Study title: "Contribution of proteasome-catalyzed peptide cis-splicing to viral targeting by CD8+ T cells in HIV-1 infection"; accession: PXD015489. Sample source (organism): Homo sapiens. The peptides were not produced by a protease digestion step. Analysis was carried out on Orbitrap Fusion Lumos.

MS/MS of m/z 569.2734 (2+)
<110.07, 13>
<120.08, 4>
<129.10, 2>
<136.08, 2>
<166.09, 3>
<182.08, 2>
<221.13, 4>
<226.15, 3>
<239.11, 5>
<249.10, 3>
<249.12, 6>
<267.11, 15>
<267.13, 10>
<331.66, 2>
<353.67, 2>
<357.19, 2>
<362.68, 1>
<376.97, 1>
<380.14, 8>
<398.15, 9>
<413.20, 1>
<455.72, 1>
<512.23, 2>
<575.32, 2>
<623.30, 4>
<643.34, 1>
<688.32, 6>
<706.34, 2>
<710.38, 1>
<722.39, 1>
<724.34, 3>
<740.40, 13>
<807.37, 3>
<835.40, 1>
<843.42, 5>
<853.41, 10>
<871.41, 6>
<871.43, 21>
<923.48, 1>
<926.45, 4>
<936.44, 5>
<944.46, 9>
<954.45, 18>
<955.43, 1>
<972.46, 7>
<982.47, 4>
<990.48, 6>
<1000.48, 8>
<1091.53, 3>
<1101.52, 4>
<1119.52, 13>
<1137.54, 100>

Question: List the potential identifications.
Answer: HEMPKTFTF
Confidence in the match: 0.99
Close rivals: nothing close

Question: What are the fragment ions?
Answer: {"immonium H": 110.07, "immonium F": 120.08, "y1": 166.09, "int PK": 226.15, "a2": 239.11, "b2-H2O": 249.10, "y2-H2O": 249.12, "b2": 267.11, "y2": 267.13, "b6-H2O(2+)": 353.67, "int MPK": 357.19, "b6(2+)": 362.68, "b3-H2O": 380.14, "b3": 398.15, "int PKTFT": 575.32, "b5": 623.30, "y5": 643.34, "y6-H2O": 722.39, "b6": 724.34, "y6": 740.40, "a7": 843.42, "b7": 871.41, "y7": 871.43, "a8": 944.46, "b8-H2O": 954.45, "b8-NH3": 955.43, "b8": 972.46, "y8-H2O": 982.47, "y8": 1000.48, "precursor": 1137.54}

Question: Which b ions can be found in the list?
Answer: b2, b3, b5, b6, b7 and b8.

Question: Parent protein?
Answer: Kinesin-like protein KIF3B (KIF3B, O15066), residues 51 to 59.